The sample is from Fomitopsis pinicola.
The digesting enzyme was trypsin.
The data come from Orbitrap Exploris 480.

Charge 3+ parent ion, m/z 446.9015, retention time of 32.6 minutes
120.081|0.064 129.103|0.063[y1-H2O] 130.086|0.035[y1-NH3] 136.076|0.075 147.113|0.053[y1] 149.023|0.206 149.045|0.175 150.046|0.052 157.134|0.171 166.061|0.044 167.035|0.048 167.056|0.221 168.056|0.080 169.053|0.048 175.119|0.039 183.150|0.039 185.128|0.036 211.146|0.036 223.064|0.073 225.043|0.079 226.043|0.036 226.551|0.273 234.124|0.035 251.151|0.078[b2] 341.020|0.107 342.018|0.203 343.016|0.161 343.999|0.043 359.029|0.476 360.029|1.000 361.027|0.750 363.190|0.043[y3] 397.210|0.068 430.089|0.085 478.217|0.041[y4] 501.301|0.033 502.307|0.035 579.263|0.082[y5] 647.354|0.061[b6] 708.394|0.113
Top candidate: IHPLGELTDSEK (90%)
Mods: none; Formula: C58H95N15O21; Calculated monoisotopic mass: 1337.6827 Da; Share of listed intensity explained: 9%; Bond coverage: 6 of 11; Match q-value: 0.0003; Protein: Malate dehydrogenase (FOMPIDRAFT_1024432, S8FKK1); Residues: 290-301; Precursor neutral mass: 1337.683 Da